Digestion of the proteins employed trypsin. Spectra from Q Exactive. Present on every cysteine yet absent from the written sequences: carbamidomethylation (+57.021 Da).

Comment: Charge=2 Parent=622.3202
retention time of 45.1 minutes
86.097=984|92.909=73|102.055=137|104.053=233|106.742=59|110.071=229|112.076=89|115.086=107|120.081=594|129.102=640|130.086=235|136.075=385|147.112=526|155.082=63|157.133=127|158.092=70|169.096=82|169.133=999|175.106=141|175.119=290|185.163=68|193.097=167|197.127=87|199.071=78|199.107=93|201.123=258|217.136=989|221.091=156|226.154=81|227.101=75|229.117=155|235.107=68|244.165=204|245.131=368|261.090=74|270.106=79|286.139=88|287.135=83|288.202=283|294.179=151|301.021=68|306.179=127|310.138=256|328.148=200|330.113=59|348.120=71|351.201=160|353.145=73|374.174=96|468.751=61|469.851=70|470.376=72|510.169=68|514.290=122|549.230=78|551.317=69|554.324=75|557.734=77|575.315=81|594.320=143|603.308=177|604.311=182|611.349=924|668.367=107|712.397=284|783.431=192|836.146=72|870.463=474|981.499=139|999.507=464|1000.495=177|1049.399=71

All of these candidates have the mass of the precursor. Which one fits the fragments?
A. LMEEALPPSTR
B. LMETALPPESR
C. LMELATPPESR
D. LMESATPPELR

Option D. Looking at matched b and y ions, we get 5 for A, 5 for B, 5 for C and 11 for D.

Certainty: confident, 99%
Marked peaks: [(86.10, "imm L/I"), (102.06, "imm E"), (104.05, "imm M"), (158.09, "y1-NH3"), (175.12, "y1"), (199.11, "int. TP"), (217.14, "a2"), (227.10, "int. PE"), (245.13, "b2"), (261.09, "int. ME"), (288.20, "y2"), (306.18, "y5^2"), (330.11, "int. MES-H2O"), (348.12, "int. MES"), (374.17, "b3"), (514.29, "y4"), (594.32, "y5-NH3"), (611.35, "y5"), (712.40, "y6"), (783.43, "y7"), (870.46, "y8"), (981.50, "y9-H2O"), (999.51, "y9")]